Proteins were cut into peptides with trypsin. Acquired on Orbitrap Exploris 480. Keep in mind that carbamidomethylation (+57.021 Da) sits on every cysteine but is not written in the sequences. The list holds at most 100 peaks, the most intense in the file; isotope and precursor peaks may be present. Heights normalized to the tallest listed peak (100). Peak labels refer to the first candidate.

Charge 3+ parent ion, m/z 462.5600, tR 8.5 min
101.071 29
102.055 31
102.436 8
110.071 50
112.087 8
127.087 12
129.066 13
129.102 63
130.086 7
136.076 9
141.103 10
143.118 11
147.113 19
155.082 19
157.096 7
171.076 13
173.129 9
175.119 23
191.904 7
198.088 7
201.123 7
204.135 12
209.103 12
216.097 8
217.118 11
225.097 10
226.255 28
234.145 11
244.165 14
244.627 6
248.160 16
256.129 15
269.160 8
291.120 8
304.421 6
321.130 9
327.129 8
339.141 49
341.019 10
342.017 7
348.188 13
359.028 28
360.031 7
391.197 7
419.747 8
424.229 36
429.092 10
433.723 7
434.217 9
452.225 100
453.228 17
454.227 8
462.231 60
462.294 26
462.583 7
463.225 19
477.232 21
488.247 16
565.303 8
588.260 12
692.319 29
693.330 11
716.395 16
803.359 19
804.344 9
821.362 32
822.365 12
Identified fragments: 147.11 (y1) | 234.15 (y2) | 348.19 (y3) | 477.23 (y4) | 692.32 (y6) | 821.36 (y7) | 225.10 (b2) | 339.14 (b3) | 452.23 (b4) | 565.30 (b5) | 391.20 (b7++) | 129.10 (y1-H2O) | 130.09 (y1-NH3) | 217.12 (y2-NH3) | 588.26 (y5-NH3) | 803.36 (y7-H2O) | 804.34 (y7-NH3) | 321.13 (b3-H2O) | 434.22 (b4-H2O) | 424.23 (a4) | 198.09 (int. SQ-H2O) | 216.10 (int. SQ) | 101.07 (Q immonium) | 102.06 (E immonium) | 110.07 (H immonium) | 453.23 (b4 isotope) | 822.37 (y7 isotope)
Peptide matches:
1. HSNLIESQENSK (99%)
PTMs: none | Molecular formula: C56H92N18O23 | Error: -0.1 ppm | Backbone bonds with an ion: 10 of 11 | Observed mass: 1384.658 Da | Residues whose order the peaks leave open: H1-S2